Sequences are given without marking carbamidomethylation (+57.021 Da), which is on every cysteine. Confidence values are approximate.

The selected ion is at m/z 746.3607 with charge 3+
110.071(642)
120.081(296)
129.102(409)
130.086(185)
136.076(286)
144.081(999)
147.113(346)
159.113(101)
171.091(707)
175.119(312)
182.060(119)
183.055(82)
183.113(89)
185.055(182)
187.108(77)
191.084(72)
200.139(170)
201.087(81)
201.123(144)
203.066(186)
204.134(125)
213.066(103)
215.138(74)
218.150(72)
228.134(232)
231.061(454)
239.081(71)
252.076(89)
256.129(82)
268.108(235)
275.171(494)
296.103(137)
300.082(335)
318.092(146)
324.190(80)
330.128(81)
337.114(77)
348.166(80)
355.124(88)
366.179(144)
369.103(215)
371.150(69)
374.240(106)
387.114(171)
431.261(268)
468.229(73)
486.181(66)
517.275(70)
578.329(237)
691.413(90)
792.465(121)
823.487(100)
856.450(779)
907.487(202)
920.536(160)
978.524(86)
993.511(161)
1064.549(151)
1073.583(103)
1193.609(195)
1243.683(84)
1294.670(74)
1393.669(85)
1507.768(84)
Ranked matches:
1) DDSSVQVLAEEAHPLENLDR (prob. 90%)
Monoisotopic mass: 2236.0608 Da | Cleavages seen: 8 of 19 | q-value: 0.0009 | Peptide ends: one end was not made by the enzyme | Order not fixed by the main ion series: S4-L8, A9-E11, P14-E16, N17-D19
Peak identities: [(110.07, "H immonium"), (175.12, "y1"), (203.07, "a2"), (231.06, "b2"), (300.08, "b3-H2O"), (318.09, "b3"), (330.13, "int AEE"), (387.11, "b4-H2O"), (486.18, "b5-H2O"), (517.28, "y4"), (856.45, "y7"), (993.51, "y8"), (1064.55, "y9"), (1393.67, "y12")]

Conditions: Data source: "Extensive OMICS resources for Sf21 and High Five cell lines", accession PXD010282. Species listed for the study: Spodoptera frugiperda and Trichoplusia ni. Recorded for this sample: strain: Sf21; material: cells; extract: tryptic peptides, high pH reversed-phase prefractionated; method: MaxQuant Andromeda peak list, HCD FTMS. Digested with trypsin. Fragment peaks have been charge-reduced to 1+ wherever their charge could be determined.